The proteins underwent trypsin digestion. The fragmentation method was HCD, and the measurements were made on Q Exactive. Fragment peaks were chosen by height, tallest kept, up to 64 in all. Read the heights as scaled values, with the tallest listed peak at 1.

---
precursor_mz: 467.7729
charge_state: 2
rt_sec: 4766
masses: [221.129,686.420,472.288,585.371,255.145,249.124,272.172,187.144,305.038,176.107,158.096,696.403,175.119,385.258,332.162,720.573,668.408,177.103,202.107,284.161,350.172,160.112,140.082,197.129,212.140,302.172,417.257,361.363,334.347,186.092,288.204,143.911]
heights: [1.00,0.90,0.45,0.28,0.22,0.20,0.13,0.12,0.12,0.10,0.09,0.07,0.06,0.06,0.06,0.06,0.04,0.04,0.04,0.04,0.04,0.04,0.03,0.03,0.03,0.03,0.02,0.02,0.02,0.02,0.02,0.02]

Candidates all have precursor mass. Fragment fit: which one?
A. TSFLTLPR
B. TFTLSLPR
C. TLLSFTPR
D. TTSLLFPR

Selected: B, TFTLSLPR. Matched b and y ion counts: 3 for A, 8 for B, 2 for C and 2 for D.

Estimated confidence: 0.99
Fragment matches: 175.12 -> y1, 221.13 -> a2, 249.12 -> b2, 255.15 -> y2-NH3, 272.17 -> y2, 284.16 -> int TLS-H2O, 302.17 -> int TLS, 332.16 -> b3-H2O, 350.17 -> b3, 385.26 -> y3, 472.29 -> y4, 585.37 -> y5, 668.41 -> y6-H2O, 686.42 -> y6